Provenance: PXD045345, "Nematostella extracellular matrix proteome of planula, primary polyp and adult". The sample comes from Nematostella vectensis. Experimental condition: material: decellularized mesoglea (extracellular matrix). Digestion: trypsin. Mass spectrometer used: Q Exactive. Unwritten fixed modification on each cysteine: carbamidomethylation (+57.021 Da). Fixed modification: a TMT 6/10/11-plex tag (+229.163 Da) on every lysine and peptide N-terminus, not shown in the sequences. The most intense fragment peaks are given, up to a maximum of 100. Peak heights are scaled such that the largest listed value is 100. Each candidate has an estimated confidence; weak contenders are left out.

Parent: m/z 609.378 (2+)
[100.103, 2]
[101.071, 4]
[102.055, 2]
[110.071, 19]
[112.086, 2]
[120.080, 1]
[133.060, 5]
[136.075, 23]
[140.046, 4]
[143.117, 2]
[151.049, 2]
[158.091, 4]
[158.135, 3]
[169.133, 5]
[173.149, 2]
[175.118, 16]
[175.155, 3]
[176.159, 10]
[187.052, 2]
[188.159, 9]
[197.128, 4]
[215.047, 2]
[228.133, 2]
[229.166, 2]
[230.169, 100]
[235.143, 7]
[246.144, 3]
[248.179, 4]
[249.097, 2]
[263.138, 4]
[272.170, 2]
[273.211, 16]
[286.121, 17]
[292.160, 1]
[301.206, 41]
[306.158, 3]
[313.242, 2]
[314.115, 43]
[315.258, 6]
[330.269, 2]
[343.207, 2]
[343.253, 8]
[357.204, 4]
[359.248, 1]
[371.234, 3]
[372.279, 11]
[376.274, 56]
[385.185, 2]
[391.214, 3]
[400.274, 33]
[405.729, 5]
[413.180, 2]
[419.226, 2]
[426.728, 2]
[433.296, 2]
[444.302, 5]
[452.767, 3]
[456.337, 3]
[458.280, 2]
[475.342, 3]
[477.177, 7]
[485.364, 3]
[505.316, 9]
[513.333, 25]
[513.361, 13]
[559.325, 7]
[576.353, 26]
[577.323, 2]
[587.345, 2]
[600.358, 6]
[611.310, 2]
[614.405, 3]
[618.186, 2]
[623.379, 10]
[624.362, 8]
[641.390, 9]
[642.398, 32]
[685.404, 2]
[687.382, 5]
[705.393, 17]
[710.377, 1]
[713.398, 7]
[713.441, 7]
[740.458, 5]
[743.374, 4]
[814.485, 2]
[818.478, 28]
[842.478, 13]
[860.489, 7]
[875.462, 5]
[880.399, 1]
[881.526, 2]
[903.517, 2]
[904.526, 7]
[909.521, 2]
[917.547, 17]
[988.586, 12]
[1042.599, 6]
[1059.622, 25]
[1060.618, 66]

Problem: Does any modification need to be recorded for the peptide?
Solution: No, none.

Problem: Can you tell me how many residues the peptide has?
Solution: Peptide length = 7 residues.

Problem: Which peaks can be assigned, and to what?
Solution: 376.274 [y1 +K] | 505.316 [y2 +E] | 576.353 [y3 +A] | 705.393 [y4 +E] | 818.478 [y5 +L] | 917.547 [y6 +V] | 301.206 [b1 +A] | 400.274 [b2 +V] | 513.361 [b3 +L] | 642.398 [b4 +E] | 713.441 [b5 +A] | 842.478 [b6 +E] | 359.248 [y1-NH3] | 559.325 [y3-NH3] | 687.382 [y4-H2O] | 273.211 [a1] | 372.279 [a2] | 485.364 [a3] | 614.405 [a4] | 814.485 [a6] | 102.055 [imm E] | 230.169 [whole tag]

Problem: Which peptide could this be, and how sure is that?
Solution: AVLEAEK
Reliability: 0.99
Not ruled out: none close

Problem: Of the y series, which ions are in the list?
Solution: y1, y2, y3, y4, y5 and y6.

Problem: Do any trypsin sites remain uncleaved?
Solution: The peptide contains none.

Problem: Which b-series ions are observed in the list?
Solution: b1, b2, b3, b4, b5 and b6.

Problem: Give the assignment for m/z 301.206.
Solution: The ion b1 accounts for m/z 301.206: the first residue (A), charge 1+.